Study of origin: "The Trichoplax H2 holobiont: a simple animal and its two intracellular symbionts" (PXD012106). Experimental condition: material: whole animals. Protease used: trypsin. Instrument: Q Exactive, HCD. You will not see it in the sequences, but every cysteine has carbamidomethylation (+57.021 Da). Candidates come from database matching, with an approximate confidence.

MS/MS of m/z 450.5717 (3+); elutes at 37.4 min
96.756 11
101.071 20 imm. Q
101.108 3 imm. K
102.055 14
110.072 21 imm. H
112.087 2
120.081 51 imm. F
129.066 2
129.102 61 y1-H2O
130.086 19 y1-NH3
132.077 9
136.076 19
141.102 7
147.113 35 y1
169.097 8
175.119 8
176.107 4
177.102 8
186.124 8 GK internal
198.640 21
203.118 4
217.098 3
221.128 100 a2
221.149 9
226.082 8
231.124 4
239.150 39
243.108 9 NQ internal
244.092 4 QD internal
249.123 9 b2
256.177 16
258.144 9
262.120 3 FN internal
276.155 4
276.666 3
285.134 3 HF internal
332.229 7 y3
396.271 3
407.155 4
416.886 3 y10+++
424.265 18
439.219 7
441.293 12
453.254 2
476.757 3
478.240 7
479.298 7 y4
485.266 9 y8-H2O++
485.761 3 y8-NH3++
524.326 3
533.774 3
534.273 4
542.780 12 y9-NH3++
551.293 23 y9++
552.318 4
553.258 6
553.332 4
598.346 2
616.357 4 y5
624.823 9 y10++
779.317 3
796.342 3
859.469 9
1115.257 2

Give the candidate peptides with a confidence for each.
{"TFNQDKHFGKK": "confident, 99%"}
Another precursor seems to contribute: VRPAQNENYEK (3+), giving b2 256.177, y2 276.155, b4 424.265, y3 439.219, y4 553.258, y6 796.342